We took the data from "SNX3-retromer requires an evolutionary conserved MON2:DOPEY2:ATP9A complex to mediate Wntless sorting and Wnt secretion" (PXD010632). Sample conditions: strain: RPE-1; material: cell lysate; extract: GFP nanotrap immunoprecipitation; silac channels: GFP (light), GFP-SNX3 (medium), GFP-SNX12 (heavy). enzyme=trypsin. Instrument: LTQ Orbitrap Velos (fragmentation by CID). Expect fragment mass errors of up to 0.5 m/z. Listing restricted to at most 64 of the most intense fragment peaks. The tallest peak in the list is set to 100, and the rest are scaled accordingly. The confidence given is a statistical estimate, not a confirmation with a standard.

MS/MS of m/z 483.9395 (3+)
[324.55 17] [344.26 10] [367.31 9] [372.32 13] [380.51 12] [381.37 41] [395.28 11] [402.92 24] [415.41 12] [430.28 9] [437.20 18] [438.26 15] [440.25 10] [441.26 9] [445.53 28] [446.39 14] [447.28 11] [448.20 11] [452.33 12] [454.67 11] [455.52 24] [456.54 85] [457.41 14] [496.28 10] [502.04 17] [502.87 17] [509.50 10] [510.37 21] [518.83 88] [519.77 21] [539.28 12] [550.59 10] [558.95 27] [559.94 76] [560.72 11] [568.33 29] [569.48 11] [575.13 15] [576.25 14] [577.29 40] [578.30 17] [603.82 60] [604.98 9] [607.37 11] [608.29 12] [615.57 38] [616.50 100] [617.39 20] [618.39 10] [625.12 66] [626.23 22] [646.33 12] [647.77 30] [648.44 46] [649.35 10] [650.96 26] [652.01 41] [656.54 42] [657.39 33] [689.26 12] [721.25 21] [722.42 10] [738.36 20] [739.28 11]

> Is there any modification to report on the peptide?
Yes. Modification list: oxidation on M1, a heavy SILAC label on R11 and a SILAC label on K12.

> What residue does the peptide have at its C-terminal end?
It is lysine (K).

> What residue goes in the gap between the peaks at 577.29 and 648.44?
The gap amounts to 71.15; the matching residue is alanine (A) at residue mass 71.04.

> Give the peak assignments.
- y4, 577.29
- y5, 648.44
- y6++, 381.37
- y9++, 559.94
- y10++, 616.50
- y11++, 652.01
- b6, 689.26
- y4 isotope, 578.30
- y5 isotope, 649.35

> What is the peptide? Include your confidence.
* M(ox)ALDIEIATYR(+6)K(+4) 99%

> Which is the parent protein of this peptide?
Vimentin (VIM, P08670), residues 391 to 402 (shared; other genes: 1).